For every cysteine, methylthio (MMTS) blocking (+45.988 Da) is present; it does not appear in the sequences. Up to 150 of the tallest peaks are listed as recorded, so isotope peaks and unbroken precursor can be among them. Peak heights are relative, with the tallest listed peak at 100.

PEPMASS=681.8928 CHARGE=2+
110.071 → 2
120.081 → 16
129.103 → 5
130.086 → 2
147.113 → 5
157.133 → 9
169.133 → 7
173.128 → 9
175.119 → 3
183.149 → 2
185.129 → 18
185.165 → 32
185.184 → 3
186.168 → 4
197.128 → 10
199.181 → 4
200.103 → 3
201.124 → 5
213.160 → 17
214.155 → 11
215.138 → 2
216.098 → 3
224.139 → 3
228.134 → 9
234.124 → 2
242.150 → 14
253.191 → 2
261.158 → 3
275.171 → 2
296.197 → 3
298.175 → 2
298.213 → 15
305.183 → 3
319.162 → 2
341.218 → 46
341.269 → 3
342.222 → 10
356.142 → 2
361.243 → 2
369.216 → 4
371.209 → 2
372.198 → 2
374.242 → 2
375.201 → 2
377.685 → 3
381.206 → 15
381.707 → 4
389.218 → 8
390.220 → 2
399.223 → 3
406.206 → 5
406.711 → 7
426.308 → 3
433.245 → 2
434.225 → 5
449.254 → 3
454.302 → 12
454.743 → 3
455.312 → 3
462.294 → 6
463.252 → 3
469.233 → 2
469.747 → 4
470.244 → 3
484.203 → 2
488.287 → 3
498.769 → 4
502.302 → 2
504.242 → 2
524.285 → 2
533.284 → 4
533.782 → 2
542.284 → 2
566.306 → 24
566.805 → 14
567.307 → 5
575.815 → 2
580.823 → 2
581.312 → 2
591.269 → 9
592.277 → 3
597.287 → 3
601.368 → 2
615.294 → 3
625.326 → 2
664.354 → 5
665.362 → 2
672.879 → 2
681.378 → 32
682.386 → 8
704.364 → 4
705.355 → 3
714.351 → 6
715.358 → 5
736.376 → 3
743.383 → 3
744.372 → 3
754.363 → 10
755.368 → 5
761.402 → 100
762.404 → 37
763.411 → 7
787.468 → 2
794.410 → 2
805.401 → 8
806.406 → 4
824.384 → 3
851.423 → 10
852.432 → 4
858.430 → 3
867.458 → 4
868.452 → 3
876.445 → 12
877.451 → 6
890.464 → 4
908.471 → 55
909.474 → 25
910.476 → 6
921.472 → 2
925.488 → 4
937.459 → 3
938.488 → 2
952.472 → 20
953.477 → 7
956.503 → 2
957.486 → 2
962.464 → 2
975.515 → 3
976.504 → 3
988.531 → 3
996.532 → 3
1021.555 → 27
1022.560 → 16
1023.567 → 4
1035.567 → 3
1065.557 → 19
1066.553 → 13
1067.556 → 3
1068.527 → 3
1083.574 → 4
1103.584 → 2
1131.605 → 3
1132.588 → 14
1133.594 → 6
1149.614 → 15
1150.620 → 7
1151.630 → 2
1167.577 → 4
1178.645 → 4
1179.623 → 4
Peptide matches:
1. ALLLTGDFVQTGK (prob. 90%)
Elemental formula: C62H103N15O19; Explained intensity: 16%; Bonds covered: 8 of 12; Precursor neutral mass: 1361.771 Da
Matched peaks: 120.081: imm F, 129.103: y1-18, 130.086: y1-17, 147.113: y1, 157.133: a2, 185.129: b2, 298.213: b3, 305.183: y3, 433.245: y4, 533.284: y10^2+, 533.782: y10^2+ iso1, 580.823: y11-18^2+, 581.312: y11-17^2+, 672.879: prec-18^2+, 794.410: y7, 851.423: y8, 852.432: y8 iso1, 952.472: y9, 953.477: y9 iso1, 1065.557: y10, 1066.553: y10 iso1, 1067.556: y10 iso2, 1178.645: y11
Likely interfering peptide: LVQLFPSDTTLK/2 at m/z 681.39, with 213.160: b2, 341.218: b3, 361.243: y3, 454.302: b4, 462.294: y4, 601.368: b5, 664.354: y6, 761.402: y7, 908.471: y8, 1021.555: y9, 1149.614: y10

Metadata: Sample from Rattus norvegicus. The sample: strain: BXH6 recombinant inbred; material: liver; genotype: Tuft1 nonsense mutant. The protease here was trypsin. Instrument used: Orbitrap Exploris 480. Fragmentation used: HCD.